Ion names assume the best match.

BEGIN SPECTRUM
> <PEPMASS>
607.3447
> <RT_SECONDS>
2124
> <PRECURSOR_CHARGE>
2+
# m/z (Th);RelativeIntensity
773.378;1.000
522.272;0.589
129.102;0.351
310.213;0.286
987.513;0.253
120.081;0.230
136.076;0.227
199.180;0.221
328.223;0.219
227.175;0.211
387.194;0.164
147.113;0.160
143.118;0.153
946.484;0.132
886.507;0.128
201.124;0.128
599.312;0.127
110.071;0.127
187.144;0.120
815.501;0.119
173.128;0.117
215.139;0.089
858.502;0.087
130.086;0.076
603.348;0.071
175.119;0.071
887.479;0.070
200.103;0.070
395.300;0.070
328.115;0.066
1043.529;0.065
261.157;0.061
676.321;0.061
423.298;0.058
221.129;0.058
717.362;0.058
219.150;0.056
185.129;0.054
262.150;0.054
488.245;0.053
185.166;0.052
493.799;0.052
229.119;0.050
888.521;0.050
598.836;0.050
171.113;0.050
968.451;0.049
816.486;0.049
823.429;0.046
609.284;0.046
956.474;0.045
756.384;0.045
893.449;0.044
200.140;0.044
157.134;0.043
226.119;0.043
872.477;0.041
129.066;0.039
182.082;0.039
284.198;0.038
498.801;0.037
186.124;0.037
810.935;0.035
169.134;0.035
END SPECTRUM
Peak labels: y1 at 175.119 | y2 at 262.150 | y4 at 488.245 | y6 at 676.321 | y7 at 773.378 | y7++ at 387.194 | y9 at 987.513 | b2 at 227.175 | b3 at 328.223 | b3-H2O at 310.213 | b4-H2O at 423.298 | a2 at 199.180 | p-NH3++ at 598.836
Top candidate: LLTLPSTPESR
Probability correct: 99%
Mods: none
Monoisotopic mass: 1212.6714 Da
Precursor mass error: +2.8 ppm
Matched intensity: 37%
Bond coverage: 7 of 10
Neutral mass: 1212.675 Da
Residues the ladder does not order: S6-T7, P8-E9

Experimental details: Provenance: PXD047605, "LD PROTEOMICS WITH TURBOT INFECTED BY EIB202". Material from Scophthalmus maximus was analysed. The sample: material: liver lipid droplets; time: 48 hours post-injection; treatment: PBS injection (control). Proteins were cut into peptides with trypsin. The measurements used Q Exactive HF as the mass spectrometer and HCD for fragmentation.